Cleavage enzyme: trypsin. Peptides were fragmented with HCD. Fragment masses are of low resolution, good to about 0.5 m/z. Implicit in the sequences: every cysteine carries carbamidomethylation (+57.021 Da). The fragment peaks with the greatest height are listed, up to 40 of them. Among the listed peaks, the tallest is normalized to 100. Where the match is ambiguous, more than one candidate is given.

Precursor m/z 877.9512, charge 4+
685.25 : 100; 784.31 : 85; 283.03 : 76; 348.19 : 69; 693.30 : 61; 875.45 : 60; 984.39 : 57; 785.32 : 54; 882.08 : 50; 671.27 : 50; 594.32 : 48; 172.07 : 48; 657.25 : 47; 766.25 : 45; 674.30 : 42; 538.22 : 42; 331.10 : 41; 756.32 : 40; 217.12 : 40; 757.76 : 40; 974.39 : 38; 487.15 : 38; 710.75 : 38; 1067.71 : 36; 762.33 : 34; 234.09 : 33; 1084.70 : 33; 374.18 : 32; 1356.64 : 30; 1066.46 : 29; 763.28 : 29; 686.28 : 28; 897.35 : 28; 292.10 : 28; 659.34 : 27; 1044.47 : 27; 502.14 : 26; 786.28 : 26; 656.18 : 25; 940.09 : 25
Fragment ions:
mz,ion
234.09,y2 +SK
348.19,y3 +N
594.32,y5 +FV
693.30,y6 +V
984.39,y8 +YQ
1356.64,y11 +ENE
538.22,b5
685.25,b6 +F
784.31,b7 +V
1066.46,b10 +PGQ
656.18,b12++ +PF
331.10,y3-NH3
686.28,b6 isotope
785.32,b7 isotope
Match: LHTDAFVPGQPFELQFLVLENEYQVFVNSK
Match confidence: very likely
Also possible: none
Formula: C165H242N38O47 | Mass error: +1.2 ppm | Intensity explained: 41% | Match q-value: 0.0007 | Observed mass: 3507.776 Da | Residues whose order the peaks leave open: L1-A5, P8-Q10, P11-F12, E13-L19, E20-E22, Y23-Q24, F26-V27, S29-K30